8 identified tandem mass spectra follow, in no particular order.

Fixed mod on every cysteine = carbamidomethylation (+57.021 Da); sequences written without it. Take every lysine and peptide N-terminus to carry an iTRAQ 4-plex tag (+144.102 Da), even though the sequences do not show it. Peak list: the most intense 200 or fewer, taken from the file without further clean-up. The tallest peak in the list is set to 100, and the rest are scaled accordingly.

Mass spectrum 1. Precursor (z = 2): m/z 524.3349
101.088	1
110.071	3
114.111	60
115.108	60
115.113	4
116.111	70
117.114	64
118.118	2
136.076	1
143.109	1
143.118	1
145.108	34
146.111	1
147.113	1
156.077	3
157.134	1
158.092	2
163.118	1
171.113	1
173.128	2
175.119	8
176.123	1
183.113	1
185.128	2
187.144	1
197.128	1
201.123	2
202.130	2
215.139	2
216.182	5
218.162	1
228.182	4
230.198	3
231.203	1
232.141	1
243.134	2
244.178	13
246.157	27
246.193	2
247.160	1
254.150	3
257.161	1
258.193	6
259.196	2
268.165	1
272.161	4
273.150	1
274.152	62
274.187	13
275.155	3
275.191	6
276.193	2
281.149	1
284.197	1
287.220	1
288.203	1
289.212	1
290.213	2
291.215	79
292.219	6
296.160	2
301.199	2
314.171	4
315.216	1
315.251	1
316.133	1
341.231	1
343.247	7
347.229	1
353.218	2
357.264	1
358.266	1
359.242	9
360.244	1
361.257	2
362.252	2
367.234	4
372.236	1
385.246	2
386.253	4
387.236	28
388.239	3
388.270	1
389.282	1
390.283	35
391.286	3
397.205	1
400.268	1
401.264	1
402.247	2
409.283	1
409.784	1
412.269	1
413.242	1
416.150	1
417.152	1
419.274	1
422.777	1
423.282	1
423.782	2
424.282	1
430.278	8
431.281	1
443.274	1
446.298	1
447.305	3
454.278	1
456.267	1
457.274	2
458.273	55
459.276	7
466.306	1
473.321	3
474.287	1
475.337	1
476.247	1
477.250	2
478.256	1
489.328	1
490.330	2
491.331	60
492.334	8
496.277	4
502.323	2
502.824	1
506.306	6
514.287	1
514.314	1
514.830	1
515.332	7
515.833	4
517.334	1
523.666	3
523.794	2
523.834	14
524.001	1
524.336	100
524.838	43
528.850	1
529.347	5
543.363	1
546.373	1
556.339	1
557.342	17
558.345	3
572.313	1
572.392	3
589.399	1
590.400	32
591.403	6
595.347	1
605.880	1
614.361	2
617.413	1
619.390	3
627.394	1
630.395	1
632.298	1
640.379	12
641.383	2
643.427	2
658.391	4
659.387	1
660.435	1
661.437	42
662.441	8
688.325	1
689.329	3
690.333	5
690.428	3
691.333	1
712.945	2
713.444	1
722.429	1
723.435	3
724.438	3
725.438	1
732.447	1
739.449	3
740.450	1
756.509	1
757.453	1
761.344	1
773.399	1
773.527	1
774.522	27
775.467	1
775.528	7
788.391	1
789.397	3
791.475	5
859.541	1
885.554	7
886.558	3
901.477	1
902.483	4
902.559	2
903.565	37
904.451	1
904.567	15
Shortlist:
- EIAVTVK (prob. 99%)
Ions assigned:
114.111: reporter
115.108: reporter
115.113: reporter
116.111: reporter
117.114: reporter
118.118: reporter M+1
143.118: internal AV-CO
145.108: tag ion
146.111: tag ion M+1
157.134: internal IA-CO
171.113: internal AV
173.128: internal VT-CO
183.113: internal VT-H2O
185.128: internal IA
201.123: internal VT
246.157: a1
247.160: a1 M+1
254.150: internal AVT-H2O
272.161: internal AVT
274.152: b1
274.187: y1-NH3
275.155: b1 M+1
284.197: internal IAV
291.215: y1
292.219: y1 M+1
359.242: a2
360.244: a2 M+1
385.246: internal IAVT
387.236: b2
388.239: b2 M+1
390.283: y2
391.286: y2 M+1
430.278: a3
431.281: a3 M+1
458.273: b3
459.276: b3 M+1
473.321: y3-H2O
491.331: y3
492.334: y3 M+1
515.332: parent-H2O++
515.833: parent-H2O++ M+1
524.336: parent++
524.838: parent++ M+1
529.347: a4
557.342: b4
558.345: b4 M+1
572.392: y4-H2O
590.400: y4
591.403: y4 M+1
630.395: a5
640.379: b5-H2O
641.383: b5-H2O M+1
643.427: y5-H2O
658.391: b5
661.437: y5
662.441: y5 M+1
739.449: b6-H2O
740.450: b6-H2O M+1
756.509: y6-H2O
757.453: b6
774.522: y6
775.528: y6 M+1

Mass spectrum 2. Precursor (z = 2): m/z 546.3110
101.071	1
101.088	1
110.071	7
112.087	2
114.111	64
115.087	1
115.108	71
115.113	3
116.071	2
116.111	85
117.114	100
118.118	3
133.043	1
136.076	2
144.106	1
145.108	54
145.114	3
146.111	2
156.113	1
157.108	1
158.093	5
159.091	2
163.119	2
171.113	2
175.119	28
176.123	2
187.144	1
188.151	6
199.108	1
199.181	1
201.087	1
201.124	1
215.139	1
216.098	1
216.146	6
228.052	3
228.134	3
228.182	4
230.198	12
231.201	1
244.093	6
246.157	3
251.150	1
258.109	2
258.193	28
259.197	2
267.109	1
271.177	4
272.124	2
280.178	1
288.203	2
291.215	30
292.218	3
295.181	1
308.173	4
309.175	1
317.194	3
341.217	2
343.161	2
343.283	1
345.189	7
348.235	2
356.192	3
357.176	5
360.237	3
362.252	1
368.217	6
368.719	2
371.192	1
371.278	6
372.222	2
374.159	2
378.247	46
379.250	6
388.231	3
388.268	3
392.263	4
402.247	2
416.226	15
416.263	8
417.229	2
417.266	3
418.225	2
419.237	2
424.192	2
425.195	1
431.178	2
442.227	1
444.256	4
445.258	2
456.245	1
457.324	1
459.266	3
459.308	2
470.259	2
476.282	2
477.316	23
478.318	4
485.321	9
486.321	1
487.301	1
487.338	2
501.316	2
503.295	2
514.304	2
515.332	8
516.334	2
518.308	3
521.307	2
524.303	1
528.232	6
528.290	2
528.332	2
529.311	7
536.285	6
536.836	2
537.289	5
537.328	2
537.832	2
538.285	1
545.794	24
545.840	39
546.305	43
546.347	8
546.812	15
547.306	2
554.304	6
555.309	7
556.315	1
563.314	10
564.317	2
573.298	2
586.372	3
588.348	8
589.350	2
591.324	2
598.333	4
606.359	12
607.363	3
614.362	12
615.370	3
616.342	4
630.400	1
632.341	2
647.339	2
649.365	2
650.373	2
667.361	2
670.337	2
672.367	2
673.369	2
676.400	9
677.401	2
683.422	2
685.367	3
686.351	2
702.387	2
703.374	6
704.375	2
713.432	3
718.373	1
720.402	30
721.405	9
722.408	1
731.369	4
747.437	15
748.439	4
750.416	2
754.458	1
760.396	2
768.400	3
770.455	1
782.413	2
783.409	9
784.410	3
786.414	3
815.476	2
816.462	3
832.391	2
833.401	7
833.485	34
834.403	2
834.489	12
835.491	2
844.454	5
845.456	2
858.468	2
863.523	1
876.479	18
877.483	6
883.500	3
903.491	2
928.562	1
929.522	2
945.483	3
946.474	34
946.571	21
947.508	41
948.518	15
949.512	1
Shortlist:
- AEALSSTLR (prob. 99%)
Ions assigned:
112.087: R-NH3 immonium
114.111: reporter
115.108: reporter
115.113: reporter
116.111: reporter
117.114: reporter
118.118: reporter M+1
145.108: tag ion
146.111: tag ion M+1
157.108: y1-H2O
158.093: y1-NH3
175.119: y1
176.123: y1 M+1
188.151: a1
216.146: b1
271.177: y2-NH3
288.203: y2
317.194: a2
345.189: b2
372.222: y3-NH3
388.231: a3
416.226: b3
417.229: b3 M+1
476.282: y4
501.316: a4
529.311: b4
563.314: y5
564.317: y5 M+1
588.348: a5
589.350: a5 M+1
598.333: b5-H2O
616.342: b5
676.400: y6
677.401: y6 M+1
685.367: b6-H2O
703.374: b6
704.375: b6 M+1
747.437: y7
748.439: y7 M+1
786.414: b7-H2O
858.468: y8-H2O
876.479: y8
877.483: y8 M+1

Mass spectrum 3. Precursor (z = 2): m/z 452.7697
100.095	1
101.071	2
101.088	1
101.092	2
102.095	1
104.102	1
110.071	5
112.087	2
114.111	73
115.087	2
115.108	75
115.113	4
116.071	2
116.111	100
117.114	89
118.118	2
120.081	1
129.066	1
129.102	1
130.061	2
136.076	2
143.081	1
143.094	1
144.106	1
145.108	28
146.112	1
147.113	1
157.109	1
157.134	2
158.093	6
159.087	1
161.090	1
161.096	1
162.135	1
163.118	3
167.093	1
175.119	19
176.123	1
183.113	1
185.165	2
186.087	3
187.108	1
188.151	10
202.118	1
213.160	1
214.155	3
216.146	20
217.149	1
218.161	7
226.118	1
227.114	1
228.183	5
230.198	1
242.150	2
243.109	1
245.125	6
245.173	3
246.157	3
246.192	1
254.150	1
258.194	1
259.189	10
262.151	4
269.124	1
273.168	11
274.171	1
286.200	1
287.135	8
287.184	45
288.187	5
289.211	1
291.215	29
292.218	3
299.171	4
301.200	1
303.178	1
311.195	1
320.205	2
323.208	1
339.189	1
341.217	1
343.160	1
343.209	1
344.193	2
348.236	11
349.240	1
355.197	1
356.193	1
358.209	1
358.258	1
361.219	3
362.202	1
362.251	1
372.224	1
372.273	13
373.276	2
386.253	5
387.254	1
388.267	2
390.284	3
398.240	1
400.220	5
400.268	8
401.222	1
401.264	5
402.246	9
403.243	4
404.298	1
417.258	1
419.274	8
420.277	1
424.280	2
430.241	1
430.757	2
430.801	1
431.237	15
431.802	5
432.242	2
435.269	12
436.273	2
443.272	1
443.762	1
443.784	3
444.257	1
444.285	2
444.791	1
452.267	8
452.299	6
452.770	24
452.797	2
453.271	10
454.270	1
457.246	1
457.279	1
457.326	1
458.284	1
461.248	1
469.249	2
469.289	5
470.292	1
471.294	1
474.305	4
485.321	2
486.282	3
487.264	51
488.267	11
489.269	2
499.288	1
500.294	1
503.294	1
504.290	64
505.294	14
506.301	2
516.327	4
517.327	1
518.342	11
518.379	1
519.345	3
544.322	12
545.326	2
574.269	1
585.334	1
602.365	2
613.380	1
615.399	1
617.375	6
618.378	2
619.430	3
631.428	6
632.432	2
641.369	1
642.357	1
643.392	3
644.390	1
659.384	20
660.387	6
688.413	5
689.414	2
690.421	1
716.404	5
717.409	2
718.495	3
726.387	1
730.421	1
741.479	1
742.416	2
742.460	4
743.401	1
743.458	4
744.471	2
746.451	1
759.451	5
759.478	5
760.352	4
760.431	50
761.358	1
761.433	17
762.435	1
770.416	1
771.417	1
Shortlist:
- TGQLVSR (prob. 99%)
Ions assigned:
101.071: Q immonium
112.087: R-NH3 immonium
114.111: reporter
115.108: reporter
115.113: reporter
116.111: reporter
117.114: reporter
118.118: reporter M+1
145.108: tag ion
146.112: tag ion M+1
157.109: y1-H2O
158.093: y1-NH3
175.119: y1
176.123: y1 M+1
218.161: a1
245.125: y2-NH3
246.157: b1
262.151: y2
303.178: b2
343.209: y3-H2O
344.193: y3-NH3
361.219: y3
403.243: a3
431.237: b3
432.242: b3 M+1
443.762: parent-H2O++
444.257: parent-NH3++
452.770: parent++
453.271: parent++ M+1
457.279: y4-NH3
474.305: y4
516.327: a4
517.327: a4 M+1
544.322: b4
545.326: b4 M+1
585.334: y5-NH3
602.365: y5
615.399: a5
641.369: y6-H2O
642.357: y6-NH3
643.392: b5
644.390: b5 M+1
659.384: y6
660.387: y6 M+1
730.421: b6

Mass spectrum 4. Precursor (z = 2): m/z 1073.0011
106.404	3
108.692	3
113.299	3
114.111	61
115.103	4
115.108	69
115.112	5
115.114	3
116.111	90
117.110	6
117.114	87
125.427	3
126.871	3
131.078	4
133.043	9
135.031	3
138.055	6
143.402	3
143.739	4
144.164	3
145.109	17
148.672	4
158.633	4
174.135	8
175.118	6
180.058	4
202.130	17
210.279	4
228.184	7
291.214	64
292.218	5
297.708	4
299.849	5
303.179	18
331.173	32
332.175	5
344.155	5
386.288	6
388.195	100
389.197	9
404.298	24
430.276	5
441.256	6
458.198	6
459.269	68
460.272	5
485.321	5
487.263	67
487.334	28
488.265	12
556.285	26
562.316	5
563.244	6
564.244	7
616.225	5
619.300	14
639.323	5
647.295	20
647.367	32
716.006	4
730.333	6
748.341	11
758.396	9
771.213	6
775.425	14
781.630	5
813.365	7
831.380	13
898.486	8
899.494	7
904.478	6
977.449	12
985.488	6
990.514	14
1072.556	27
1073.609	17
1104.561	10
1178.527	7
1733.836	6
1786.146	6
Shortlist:
- GEGVCTTQNSQQCM(+15.99)LK (prob. 99%)
Ions assigned:
114.111: reporter
115.103: reporter
115.108: reporter
115.112: reporter
115.114: reporter
116.111: reporter
117.110: reporter
117.114: reporter
133.043: C(cam) immonium
145.109: tag ion
174.135: a1
202.130: b1
291.214: y1
292.218: y1 M+1
303.179: a2
331.173: b2
332.175: b2 M+1
344.155: internal TQN
386.288: y2-H2O
388.195: b3
389.197: b3 M+1
404.298: y2
458.198: internal QNSQ
459.269: a4
460.272: a4 M+1
487.263: b4
487.334: y3-CH4SO
488.265: b4 M+1
619.300: a5
647.295: b5
647.367: y4-CH4SO
730.333: b6-H2O
748.341: b6
775.425: y5-CH4SO
831.380: b7-H2O
977.449: b8
990.514: y7-CH4SO
1104.561: y8-CH4SO
1178.527: b10

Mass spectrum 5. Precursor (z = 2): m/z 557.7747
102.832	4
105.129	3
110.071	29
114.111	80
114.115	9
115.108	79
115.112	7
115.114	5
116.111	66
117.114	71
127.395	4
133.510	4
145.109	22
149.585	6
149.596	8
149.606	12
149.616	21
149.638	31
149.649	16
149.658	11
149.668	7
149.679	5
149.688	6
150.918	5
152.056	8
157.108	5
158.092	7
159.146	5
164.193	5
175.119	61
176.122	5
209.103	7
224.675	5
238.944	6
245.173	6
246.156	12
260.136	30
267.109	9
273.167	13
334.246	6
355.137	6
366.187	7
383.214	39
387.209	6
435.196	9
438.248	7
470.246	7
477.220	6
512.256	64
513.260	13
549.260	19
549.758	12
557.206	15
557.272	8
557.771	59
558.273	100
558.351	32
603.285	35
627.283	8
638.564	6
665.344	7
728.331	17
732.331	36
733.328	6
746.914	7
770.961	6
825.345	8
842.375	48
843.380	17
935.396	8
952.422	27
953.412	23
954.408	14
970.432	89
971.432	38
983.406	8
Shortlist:
- QNTDEHAR (prob. 90%)
Ions assigned:
110.071: H immonium
114.111: reporter
114.115: reporter
115.108: reporter
115.112: reporter
115.114: reporter
116.111: reporter
117.114: reporter
145.109: tag ion
157.108: y1-H2O
158.092: y1-NH3
175.119: y1
176.122: y1 M+1
209.103: internal HA
245.173: a1
246.156: y2
267.109: internal EH
273.167: b1
366.187: y3-NH3
383.214: y3
387.209: b2
435.196: b6++
470.246: b3-H2O
512.256: y4
513.260: y4 M+1
549.260: parent-NH3++
549.758: parent-NH3++ M+1
557.771: parent++
603.285: b4
627.283: y5
728.331: y6
732.331: b5
733.328: b5 M+1
825.345: y7-NH3
842.375: y7
843.380: y7 M+1

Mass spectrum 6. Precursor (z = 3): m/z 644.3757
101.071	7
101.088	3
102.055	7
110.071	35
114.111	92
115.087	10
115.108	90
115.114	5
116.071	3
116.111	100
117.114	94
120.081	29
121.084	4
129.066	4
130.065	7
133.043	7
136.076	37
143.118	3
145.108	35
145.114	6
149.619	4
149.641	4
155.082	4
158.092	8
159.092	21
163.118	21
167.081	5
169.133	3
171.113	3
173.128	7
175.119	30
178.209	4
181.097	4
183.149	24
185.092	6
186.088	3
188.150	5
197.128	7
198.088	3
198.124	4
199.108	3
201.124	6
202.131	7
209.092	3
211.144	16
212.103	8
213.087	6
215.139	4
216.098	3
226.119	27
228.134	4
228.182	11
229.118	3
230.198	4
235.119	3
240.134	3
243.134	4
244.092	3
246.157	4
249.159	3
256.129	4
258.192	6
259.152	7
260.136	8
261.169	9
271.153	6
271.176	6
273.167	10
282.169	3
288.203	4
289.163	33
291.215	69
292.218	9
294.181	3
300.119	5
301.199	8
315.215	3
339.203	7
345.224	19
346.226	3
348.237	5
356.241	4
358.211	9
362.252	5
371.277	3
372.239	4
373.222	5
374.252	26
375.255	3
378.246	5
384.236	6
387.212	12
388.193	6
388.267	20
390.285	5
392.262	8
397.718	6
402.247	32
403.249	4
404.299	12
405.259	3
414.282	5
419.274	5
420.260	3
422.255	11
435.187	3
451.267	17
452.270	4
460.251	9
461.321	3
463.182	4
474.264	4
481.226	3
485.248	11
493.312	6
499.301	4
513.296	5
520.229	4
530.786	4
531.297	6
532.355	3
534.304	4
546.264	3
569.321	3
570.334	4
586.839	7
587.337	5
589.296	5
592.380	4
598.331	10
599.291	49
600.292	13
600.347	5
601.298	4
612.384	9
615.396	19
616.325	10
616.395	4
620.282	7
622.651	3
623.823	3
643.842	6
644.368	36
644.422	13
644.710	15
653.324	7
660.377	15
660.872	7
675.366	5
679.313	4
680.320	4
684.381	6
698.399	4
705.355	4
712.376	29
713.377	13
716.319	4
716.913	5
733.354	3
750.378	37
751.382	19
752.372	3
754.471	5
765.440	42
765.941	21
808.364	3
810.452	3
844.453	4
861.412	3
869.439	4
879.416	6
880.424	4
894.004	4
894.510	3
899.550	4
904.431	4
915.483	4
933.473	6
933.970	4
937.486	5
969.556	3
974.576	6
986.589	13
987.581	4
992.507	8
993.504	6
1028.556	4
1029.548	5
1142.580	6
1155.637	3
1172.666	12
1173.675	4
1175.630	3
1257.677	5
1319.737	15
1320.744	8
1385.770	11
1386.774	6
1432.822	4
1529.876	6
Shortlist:
- GSIPIFWSQRPNLK (prob. 99%)
Ions assigned:
101.071: Q immonium
114.111: reporter
115.108: reporter
115.114: reporter
116.111: reporter
117.114: reporter
120.081: F immonium
121.084: F immonium M+1
145.108: tag ion
159.092: W immonium
202.131: b1
261.169: a2
271.153: b2-H2O
289.163: b2
291.215: y1
292.218: y1 M+1
358.211: internal PIF
374.252: a3
375.255: a3 M+1
384.236: b3-H2O
402.247: b3
403.249: b3 M+1
404.299: y2
499.301: b4
586.839: y8++
587.337: y8++ M+1
612.384: b5
615.396: y4
616.395: y4 M+1
660.377: y9++
716.913: y10++
754.471: y5-NH3
765.440: y11++
765.941: y11++ M+1
899.550: y6
969.556: y7-NH3
986.589: y7
1155.637: y8-NH3
1172.666: y8
1173.675: y8 M+1
1319.737: y9
1320.744: y9 M+1
1432.822: y10
1529.876: y11

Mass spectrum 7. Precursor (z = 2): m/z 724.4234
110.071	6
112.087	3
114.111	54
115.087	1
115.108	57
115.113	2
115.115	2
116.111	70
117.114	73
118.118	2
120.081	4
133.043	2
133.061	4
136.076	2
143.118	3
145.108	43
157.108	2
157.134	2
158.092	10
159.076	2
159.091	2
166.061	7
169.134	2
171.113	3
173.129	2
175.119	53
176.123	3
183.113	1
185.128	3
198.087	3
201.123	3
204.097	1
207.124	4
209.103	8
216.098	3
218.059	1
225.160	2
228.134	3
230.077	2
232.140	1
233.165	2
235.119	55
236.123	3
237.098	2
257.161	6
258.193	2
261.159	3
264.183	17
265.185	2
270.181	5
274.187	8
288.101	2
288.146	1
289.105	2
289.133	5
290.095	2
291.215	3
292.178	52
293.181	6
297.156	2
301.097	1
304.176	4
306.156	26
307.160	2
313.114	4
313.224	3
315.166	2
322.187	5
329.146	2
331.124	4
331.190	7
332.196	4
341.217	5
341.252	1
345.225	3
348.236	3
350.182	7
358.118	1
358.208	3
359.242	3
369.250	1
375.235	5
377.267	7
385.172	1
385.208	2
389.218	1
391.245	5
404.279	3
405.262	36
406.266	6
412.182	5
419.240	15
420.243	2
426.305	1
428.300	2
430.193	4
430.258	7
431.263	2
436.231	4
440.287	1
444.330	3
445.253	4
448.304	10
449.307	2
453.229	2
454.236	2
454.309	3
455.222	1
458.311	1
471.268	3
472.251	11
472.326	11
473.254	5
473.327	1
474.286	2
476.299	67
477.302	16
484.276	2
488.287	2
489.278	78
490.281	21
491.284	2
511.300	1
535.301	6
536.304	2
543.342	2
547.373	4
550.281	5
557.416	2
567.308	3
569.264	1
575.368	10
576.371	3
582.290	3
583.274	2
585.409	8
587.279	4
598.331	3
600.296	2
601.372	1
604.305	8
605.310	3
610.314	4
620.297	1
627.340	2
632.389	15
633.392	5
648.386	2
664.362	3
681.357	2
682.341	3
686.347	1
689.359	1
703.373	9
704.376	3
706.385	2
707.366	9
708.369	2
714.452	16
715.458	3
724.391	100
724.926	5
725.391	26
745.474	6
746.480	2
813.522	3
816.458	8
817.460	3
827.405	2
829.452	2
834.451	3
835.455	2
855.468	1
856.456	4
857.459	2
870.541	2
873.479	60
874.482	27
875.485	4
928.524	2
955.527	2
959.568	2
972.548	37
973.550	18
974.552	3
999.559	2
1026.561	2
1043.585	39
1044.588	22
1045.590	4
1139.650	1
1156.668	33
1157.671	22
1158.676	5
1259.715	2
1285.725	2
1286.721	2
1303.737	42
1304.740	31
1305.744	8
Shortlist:
- FLAVGLVDNTVR (prob. 99%)
Ions assigned:
112.087: R-NH3 immonium
114.111: reporter
115.108: reporter
115.113: reporter
115.115: reporter
116.111: reporter
117.114: reporter
118.118: reporter M+1
120.081: F immonium
143.118: internal AV-CO
145.108: tag ion
157.108: y1-H2O
157.134: internal LA-CO
158.092: y1-NH3
171.113: internal AV
173.129: internal TV-CO
175.119: y1
176.123: y1 M+1
183.113: internal TV-H2O
185.128: internal LA
198.087: internal NT-H2O
201.123: internal TV
216.098: internal NT
228.134: internal AVG
230.077: internal DN
257.161: y2-NH3
264.183: a1
265.185: a1 M+1
270.181: internal VGL
274.187: y2
292.178: b1
293.181: b1 M+1
297.156: internal NTV-H2O
313.114: internal DNT-H2O
315.166: internal NTV
329.146: internal VDN
331.124: internal DNT
341.217: internal LAVG
358.208: y3-NH3
369.250: internal VGLV
375.235: y3
377.267: a2
385.208: internal GLVD
405.262: b2
406.266: b2 M+1
430.193: internal VDNT
448.304: a3
449.307: a3 M+1
471.268: y4-H2O
472.251: y4-NH3
473.254: y4-NH3 M+1
476.299: b3
477.302: b3 M+1
489.278: y4
490.281: y4 M+1
491.284: y4 M+2
547.373: a4
575.368: b4
576.371: b4 M+1
587.279: y5-NH3
604.305: y5
605.310: y5 M+1
632.389: b5
633.392: b5 M+1
686.347: y6-NH3
703.373: y6
704.376: y6 M+1
745.474: b6
746.480: b6 M+1
816.458: y7
817.460: y7 M+1
855.468: y8-H2O
856.456: y8-NH3
857.459: y8-NH3 M+1
873.479: y8
874.482: y8 M+1
875.485: y8 M+2
955.527: y9-NH3
959.568: b8
972.548: y9
973.550: y9 M+1
974.552: y9 M+2
1026.561: y10-NH3
1043.585: y10
1044.588: y10 M+1
1045.590: y10 M+2
1139.650: y11-NH3
1156.668: y11
1157.671: y11 M+1
1158.676: y11 M+2

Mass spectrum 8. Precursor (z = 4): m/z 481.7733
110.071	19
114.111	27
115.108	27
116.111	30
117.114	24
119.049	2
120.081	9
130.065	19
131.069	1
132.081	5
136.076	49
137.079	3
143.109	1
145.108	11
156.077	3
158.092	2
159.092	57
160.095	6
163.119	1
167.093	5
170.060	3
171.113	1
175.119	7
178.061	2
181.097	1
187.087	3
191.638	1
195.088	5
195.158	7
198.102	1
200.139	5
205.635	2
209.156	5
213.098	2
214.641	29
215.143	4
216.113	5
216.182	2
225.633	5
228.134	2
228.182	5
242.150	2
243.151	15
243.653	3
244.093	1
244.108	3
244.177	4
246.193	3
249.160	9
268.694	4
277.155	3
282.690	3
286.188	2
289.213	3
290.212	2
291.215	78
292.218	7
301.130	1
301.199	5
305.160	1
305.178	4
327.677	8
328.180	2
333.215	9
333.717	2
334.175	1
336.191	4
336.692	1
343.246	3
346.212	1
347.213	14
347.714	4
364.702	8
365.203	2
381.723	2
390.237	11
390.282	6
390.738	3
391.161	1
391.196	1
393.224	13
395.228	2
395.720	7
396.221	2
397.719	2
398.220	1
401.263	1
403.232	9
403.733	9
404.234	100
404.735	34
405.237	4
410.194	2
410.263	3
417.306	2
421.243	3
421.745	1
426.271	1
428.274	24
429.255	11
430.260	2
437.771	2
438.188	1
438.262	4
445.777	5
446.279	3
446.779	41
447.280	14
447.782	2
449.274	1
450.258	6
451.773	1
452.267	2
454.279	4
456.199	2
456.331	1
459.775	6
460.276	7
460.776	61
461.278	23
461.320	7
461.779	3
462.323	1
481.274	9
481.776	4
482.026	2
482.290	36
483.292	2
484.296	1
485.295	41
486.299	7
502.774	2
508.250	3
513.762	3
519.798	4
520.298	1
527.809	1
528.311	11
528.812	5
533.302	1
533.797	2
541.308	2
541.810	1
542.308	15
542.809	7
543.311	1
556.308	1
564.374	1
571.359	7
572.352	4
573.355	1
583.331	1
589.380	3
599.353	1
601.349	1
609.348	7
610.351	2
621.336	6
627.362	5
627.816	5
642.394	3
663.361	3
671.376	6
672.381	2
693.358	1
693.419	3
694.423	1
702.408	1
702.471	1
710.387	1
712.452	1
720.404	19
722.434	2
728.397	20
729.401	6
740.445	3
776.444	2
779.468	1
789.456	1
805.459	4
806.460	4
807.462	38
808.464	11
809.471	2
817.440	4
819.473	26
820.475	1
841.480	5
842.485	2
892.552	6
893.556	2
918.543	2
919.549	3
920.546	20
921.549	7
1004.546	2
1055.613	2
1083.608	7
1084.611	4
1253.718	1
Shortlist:
- KFENIYIGWGHK (prob. 99%)
Ions assigned:
110.071: H immonium
114.111: reporter
115.108: reporter
116.111: reporter
117.114: reporter
120.081: F immonium
136.076: Y immonium
137.079: Y immonium M+1
145.108: tag ion
159.092: W immonium
160.095: W immonium M+1
167.093: internal GH-CO
171.113: internal IG
195.088: internal GH
200.139: internal NI-CO
209.156: b1++
214.641: y2++
215.143: y2++ M+1
216.113: internal GW-CO
228.134: internal NI
243.151: y3++
243.653: y3++ M+1
244.093: internal EN
244.108: internal GW
249.160: internal IY-CO
277.155: internal IY
282.690: b2++
291.215: y1
292.218: y1 M+1
301.130: internal GWG
327.677: y4-NH3++
328.180: y4-NH3++ M+1
334.175: internal YIG
336.191: y4++
336.692: y4++ M+1
347.213: b3++
347.714: b3++ M+1
364.702: y5++
365.203: y5++ M+1
390.237: internal IYI
391.161: internal FEN
391.196: internal NIY
395.228: b4-H2O++
395.720: b4-NH3++
396.221: b4-NH3++ M+1
404.234: b4++
404.735: b4++ M+1
405.237: b4++ M+2
410.263: y2-H2O
417.306: b1
421.243: y6++
421.745: y6++ M+1
428.274: y2
438.188: internal GWGH
451.773: b5-H2O++
452.267: b5-NH3++
460.776: b5++
461.278: b5++ M+1
461.779: b5++ M+2
481.776: parent++++
482.026: parent++++ M+1
485.295: y3
486.299: y3 M+1
502.774: y7++
533.302: b6-H2O++
533.797: b6-NH3++
542.308: b6++
542.809: b6++ M+1
543.311: b6++ M+2
564.374: b2
627.362: b8++
671.376: y4
672.381: y4 M+1
693.419: b3
694.423: b3 M+1
720.404: b9++
728.397: y5
729.401: y5 M+1
779.468: a4
789.456: b4-H2O
807.462: b4
808.464: b4 M+1
809.471: b4 M+2
817.440: b11++
841.480: y6
842.485: y6 M+1
892.552: a5
893.556: a5 M+1
920.546: b5
921.549: b5 M+1
1004.546: y7
1055.613: a6
1083.608: b6
1084.611: b6 M+1
1253.718: b8

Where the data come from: Taxonomy: Mus musculus. Sample details: material: sperm; itraq mix: Cmtm4 knockout and wild type. Digestion of the proteins employed trypsin. Run on Q Exactive.